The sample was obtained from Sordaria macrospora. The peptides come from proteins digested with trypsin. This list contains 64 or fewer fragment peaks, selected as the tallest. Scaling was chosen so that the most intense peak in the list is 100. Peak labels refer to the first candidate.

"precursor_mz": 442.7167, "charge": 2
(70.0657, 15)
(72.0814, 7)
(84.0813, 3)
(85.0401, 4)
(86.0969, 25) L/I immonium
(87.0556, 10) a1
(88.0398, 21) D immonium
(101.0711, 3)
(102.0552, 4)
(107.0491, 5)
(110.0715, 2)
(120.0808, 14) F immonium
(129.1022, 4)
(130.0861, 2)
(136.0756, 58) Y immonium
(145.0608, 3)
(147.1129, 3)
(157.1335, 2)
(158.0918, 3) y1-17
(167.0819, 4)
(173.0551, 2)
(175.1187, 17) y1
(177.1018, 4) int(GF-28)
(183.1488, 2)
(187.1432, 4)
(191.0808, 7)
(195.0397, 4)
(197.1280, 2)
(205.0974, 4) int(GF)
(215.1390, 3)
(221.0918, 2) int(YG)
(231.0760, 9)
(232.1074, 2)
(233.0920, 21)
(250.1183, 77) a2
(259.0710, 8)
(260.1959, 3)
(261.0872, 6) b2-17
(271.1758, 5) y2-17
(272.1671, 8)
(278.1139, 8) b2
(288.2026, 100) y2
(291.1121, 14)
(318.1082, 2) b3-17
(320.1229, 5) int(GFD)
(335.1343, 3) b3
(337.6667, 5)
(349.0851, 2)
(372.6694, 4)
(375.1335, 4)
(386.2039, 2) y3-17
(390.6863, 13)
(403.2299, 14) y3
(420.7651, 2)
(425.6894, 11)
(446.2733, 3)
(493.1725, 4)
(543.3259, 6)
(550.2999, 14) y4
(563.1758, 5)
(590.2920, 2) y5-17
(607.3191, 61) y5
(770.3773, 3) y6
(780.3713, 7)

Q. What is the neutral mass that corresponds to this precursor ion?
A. 883.419 Da [(m/z − 1.00728) × 2].

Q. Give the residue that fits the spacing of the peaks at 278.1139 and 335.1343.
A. The residue matching the gap of 57.0204 is glycine (G), residue mass 57.0215.

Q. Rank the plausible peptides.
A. NYGFDLR
Assignment confidence: very strong

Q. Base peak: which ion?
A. Identity of m/z 288.2026: y2 - the last 2 residues (LR), charge 1+.

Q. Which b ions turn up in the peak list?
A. b2 and b3.